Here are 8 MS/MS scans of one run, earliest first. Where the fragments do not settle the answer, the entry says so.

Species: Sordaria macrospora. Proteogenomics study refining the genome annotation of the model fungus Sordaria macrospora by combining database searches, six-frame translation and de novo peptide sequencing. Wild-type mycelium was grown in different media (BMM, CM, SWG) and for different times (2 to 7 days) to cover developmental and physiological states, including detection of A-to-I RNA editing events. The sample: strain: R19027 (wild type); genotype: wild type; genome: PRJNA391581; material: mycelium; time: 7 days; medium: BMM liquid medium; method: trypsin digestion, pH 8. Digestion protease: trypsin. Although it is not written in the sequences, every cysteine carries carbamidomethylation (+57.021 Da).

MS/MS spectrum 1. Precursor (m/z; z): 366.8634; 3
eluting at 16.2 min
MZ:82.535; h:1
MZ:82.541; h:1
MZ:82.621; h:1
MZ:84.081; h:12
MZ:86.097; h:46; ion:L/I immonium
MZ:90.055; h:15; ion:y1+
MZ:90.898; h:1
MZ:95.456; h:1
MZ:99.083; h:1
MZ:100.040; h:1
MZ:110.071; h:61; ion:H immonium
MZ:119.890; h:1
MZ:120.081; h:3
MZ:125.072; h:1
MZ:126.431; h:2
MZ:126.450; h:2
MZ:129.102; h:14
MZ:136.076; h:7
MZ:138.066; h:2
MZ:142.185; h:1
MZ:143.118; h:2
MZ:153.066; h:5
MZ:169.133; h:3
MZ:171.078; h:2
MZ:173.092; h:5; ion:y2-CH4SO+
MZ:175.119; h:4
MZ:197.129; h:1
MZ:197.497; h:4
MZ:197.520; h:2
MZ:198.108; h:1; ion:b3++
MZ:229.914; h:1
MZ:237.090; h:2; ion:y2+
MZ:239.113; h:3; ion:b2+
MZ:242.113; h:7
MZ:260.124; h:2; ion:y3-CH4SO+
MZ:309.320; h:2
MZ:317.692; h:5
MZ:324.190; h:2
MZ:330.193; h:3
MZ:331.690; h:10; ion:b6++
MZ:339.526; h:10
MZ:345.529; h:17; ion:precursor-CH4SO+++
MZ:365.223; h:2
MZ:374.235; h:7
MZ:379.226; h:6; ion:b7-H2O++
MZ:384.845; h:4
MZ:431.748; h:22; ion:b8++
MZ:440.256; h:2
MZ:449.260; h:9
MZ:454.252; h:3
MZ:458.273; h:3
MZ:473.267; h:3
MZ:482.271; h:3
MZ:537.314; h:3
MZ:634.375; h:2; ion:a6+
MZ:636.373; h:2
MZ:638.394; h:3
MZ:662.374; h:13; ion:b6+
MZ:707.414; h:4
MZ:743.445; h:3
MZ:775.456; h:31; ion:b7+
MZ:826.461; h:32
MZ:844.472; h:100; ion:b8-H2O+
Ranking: {"HTRPGLLSM(ox)A": "95%"}
PTMs: oxidation on M9
Intensity explained: 64%
Organism: Sordaria macrospora
Observed mass: 1097.568 Da

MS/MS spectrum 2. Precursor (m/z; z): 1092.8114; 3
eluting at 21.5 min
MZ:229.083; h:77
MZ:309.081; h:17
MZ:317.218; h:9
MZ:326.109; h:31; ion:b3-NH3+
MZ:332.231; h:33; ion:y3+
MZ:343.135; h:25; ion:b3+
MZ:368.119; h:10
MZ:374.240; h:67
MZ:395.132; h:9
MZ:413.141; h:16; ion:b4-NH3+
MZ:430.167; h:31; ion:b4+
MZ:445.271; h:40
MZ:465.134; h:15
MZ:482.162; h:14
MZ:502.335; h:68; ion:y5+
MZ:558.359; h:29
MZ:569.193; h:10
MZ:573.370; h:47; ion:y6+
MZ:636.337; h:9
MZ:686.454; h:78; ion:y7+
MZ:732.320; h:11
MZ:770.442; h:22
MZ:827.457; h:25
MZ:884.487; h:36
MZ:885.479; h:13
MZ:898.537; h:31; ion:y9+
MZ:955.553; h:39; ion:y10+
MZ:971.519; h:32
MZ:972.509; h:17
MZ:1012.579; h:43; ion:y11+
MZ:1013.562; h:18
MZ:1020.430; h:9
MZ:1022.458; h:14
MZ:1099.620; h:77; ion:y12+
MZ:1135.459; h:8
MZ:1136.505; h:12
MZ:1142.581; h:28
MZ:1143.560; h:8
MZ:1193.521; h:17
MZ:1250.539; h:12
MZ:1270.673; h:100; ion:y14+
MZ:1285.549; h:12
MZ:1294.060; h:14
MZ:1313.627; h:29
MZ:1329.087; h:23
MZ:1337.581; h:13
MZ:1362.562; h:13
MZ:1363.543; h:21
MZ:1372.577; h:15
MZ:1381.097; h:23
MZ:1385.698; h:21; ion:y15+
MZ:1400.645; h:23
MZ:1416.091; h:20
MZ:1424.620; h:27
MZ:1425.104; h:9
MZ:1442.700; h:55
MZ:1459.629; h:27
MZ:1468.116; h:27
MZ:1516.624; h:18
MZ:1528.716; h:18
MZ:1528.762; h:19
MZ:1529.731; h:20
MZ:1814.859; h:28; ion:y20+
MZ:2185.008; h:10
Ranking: {"NNNSSSSSNNNNNNGNNSGN(deam)GNSGGPDLAGLGKK": "75%", "something else": "25%"}
Observed mass: 3275.412 Da

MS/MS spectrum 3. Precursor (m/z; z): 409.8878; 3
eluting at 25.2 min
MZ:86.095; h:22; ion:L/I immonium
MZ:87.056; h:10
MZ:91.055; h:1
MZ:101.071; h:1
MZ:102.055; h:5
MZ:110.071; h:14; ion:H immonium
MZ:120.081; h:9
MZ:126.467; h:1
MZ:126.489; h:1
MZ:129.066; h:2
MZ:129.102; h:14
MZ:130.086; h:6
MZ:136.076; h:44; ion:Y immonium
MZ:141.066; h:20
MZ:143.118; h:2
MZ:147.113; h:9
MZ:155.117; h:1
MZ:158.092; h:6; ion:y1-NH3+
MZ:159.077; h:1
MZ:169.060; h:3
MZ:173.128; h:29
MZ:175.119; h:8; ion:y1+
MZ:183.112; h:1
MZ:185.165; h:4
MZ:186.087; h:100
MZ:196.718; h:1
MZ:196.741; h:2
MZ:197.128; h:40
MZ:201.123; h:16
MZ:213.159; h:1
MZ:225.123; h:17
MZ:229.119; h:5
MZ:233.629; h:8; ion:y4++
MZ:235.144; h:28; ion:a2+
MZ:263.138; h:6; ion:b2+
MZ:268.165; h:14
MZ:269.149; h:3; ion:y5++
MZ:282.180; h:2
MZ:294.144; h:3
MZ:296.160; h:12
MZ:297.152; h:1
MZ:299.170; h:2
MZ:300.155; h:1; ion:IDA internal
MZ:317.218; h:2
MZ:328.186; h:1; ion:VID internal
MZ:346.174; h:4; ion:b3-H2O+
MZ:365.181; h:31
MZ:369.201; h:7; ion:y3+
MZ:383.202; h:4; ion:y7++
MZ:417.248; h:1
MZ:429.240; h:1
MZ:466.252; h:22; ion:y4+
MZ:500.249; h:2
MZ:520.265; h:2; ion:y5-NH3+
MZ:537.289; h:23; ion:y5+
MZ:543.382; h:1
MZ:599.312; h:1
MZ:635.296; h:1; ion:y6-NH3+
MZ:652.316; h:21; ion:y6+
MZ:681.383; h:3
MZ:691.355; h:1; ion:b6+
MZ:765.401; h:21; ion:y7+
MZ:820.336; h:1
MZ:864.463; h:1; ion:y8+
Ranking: {"YVTVIDAPGHR": "99%"}
PTMs: none
Intensity explained: 39%
Observed mass: 1226.642 Da

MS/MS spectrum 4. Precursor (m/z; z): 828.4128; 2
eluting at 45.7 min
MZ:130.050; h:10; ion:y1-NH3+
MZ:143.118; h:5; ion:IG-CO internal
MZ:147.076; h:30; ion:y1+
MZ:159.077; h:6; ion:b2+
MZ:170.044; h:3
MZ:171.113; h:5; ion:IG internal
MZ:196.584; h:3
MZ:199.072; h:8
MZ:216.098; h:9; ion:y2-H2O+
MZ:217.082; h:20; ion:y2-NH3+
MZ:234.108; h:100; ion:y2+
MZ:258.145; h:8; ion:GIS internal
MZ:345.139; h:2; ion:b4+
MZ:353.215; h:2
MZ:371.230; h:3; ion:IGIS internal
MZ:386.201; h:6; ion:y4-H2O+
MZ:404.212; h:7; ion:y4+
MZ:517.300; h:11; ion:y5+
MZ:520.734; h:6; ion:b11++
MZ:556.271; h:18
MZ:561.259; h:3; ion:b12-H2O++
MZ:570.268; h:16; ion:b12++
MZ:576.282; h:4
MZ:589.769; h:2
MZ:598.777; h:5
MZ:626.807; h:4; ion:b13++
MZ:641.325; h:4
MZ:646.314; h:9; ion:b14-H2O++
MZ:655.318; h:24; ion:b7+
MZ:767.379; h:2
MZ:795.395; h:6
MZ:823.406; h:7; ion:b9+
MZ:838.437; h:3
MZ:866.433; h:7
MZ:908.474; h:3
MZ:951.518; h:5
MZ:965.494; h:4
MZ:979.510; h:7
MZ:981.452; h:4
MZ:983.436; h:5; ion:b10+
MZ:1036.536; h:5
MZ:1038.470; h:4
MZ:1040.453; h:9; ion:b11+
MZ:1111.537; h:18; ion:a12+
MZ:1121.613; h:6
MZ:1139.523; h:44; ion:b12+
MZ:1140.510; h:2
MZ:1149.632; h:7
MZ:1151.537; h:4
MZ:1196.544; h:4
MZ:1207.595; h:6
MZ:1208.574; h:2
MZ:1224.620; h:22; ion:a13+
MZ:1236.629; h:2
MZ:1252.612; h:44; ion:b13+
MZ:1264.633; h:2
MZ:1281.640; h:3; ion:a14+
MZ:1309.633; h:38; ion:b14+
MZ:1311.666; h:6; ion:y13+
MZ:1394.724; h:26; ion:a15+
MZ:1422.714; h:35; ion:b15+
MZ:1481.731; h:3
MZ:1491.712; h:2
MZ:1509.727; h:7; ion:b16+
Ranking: {"TGN(deam)AGPRPACGVIGISQ": "98%"}
PTMs: deamidation on N3
Intensity explained: 79%
Organism: Sordaria macrospora
Observed mass: 1654.811 Da

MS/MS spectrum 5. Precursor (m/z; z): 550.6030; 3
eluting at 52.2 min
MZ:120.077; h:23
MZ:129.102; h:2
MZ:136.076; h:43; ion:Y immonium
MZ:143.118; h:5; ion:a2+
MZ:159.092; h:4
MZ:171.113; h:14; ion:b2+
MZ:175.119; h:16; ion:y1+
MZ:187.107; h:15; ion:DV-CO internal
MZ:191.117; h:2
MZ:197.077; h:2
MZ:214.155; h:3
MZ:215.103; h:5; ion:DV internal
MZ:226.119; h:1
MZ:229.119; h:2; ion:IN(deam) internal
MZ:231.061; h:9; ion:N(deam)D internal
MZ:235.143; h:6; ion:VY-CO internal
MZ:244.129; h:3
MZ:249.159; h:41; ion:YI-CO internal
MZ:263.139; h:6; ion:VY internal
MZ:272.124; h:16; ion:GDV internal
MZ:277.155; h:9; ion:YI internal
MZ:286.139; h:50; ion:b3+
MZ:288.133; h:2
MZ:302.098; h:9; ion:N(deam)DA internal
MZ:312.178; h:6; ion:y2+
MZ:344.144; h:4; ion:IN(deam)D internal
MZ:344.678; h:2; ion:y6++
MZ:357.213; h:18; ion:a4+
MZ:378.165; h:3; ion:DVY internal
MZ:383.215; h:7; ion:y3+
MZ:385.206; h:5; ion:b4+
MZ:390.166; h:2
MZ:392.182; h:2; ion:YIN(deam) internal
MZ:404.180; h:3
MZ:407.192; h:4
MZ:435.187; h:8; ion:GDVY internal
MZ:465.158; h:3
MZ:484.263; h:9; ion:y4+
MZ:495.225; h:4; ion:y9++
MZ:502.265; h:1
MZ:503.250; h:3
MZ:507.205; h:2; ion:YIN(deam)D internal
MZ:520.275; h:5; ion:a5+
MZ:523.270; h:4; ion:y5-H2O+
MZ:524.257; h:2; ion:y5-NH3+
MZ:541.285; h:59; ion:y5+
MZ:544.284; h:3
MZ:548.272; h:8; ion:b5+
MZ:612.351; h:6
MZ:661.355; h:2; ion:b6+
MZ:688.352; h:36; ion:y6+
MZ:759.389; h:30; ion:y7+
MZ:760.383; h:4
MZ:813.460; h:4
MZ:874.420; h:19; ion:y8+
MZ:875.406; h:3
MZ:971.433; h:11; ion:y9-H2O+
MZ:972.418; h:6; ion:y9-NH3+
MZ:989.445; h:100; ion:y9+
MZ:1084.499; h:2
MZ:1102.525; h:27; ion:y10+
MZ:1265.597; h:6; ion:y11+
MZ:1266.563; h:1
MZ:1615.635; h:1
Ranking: {"LGDVYIN(deam)DAFGTAHR": "99%"}
PTMs: deamidation on N7
Intensity explained: 89%
Organism: Sordaria macrospora
Observed mass: 1648.787 Da

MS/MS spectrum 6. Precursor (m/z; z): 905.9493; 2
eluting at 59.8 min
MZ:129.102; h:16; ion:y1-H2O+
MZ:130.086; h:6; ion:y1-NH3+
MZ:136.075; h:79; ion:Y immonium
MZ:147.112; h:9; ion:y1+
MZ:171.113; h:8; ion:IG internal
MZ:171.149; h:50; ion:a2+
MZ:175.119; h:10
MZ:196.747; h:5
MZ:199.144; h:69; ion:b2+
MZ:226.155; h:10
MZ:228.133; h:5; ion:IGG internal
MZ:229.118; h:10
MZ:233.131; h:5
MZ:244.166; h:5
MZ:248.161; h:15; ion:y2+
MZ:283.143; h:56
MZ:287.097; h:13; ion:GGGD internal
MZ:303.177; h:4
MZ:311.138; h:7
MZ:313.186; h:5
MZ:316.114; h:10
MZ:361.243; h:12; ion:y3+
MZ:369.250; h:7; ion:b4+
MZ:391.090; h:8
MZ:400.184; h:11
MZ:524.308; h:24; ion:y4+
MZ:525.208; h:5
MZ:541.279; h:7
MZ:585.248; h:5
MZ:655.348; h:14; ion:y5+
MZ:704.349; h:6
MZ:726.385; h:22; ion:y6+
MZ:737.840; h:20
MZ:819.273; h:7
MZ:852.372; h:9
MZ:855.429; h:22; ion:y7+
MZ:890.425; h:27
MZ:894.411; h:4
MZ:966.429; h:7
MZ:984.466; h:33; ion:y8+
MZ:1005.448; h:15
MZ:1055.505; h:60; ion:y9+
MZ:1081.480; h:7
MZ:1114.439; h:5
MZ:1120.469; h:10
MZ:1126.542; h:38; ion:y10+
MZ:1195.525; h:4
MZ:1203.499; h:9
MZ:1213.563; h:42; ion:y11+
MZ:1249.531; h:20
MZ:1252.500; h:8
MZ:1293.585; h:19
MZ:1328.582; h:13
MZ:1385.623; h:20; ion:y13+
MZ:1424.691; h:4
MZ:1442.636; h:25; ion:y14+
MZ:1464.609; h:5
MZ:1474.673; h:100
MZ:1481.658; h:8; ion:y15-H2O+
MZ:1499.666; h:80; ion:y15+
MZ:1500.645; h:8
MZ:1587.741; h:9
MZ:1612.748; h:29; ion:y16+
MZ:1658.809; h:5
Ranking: {"VVIGGGDSAAEEAMYLTK": "99%"}
PTMs: none
Intensity explained: 59%
Organism: Sordaria macrospora
Observed mass: 1809.884 Da

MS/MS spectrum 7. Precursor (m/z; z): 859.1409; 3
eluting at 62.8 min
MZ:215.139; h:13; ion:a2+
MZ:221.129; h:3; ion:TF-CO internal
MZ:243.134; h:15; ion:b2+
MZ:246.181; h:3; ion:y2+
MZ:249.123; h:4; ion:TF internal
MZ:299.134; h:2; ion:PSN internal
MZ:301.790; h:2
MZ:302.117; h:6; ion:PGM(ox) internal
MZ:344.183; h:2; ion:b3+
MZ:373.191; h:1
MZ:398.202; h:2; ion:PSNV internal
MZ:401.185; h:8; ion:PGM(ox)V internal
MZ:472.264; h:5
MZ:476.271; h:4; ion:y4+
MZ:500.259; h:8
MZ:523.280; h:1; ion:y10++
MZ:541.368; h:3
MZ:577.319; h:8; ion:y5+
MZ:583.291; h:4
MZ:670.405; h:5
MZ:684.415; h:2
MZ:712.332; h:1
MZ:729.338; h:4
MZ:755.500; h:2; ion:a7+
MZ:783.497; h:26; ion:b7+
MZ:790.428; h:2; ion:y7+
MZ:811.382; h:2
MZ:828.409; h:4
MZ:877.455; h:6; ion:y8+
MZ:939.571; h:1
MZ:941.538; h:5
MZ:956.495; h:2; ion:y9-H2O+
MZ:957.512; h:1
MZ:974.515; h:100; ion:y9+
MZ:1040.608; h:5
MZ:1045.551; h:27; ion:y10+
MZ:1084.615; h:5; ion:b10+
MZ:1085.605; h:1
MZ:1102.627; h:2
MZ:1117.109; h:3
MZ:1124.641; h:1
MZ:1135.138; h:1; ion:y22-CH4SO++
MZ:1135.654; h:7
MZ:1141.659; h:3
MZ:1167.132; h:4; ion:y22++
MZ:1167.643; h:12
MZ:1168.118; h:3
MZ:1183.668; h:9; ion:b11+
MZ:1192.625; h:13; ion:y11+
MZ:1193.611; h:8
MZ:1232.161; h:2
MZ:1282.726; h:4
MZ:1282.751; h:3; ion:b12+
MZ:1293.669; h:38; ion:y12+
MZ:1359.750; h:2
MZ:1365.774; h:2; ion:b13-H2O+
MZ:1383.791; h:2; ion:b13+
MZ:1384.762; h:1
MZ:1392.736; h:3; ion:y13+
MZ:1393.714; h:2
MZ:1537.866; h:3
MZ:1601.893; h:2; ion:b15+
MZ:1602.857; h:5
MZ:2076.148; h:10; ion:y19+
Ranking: {"IETGVLK(me3)PGM(ox)VVTFAPSNVTTEVK": "70%", "IETGVLK(me3)P(ox)GMVVTFAPSNVTTEVK": "15%", "something else": "15%"}
Localization is not certain.
Organism: Sordaria macrospora
Observed mass: 2574.401 Da

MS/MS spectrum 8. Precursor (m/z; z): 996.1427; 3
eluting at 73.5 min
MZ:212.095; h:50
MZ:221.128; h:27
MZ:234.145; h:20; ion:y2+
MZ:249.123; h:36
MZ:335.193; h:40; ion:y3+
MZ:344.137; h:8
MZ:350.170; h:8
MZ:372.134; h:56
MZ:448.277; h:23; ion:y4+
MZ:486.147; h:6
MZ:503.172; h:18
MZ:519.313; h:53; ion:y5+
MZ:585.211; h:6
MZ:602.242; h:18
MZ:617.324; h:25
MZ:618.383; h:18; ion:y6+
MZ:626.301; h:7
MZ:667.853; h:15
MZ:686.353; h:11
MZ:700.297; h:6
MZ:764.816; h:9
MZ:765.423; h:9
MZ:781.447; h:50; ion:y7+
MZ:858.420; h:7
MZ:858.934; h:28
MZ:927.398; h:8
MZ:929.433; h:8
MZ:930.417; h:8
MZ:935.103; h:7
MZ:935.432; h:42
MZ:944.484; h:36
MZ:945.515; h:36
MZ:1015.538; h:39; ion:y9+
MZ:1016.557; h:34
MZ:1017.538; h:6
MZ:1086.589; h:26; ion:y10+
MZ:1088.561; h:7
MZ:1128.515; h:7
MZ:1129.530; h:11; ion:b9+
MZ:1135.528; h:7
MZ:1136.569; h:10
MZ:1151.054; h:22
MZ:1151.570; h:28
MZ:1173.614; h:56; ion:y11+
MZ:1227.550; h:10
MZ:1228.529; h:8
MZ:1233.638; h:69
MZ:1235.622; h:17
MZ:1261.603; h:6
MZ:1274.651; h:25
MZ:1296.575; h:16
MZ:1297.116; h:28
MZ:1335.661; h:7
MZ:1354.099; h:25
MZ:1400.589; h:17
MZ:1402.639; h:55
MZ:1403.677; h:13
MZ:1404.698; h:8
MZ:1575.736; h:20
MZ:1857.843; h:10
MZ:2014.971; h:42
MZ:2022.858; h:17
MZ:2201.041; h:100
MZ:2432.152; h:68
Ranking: {"ALPN(deam)CMVWRPADGNETSAAYYVALTSK": "70%", "ALPNCMVWRPADGN(deam)ETSAAYYVALTSK": "15%", "ALPNCMVWR(cit)PADGNETSAAYYVALTSK": "5%"}
Localization is not certain.
Organism: Sordaria macrospora
Observed mass: 2985.406 Da